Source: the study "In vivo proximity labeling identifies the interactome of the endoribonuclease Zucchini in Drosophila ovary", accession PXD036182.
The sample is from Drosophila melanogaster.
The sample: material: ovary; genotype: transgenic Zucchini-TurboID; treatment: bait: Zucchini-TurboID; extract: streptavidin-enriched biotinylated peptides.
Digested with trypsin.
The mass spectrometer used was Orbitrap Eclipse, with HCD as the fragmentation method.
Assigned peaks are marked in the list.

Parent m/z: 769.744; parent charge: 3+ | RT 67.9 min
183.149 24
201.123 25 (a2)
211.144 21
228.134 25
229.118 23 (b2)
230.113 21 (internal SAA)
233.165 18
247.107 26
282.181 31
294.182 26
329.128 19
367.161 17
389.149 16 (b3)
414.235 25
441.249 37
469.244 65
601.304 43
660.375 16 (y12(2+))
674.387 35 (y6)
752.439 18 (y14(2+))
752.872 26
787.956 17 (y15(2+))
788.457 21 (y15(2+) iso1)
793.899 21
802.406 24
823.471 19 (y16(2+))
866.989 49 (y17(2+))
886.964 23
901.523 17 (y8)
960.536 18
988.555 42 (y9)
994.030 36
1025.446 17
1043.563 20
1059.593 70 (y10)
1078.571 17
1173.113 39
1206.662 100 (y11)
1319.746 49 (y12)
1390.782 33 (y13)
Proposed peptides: {"LDC[Carbamidomethyl]SVSAALAIFASARPPGIYK": "99%"}
Explained intensity: 48%
Bond coverage: 13 of 21
Source protein: mRNA-capping enzyme (mRNA-cap, Q9VY44)
Protein positions: 155-176
Observed mass: 2306.210 Da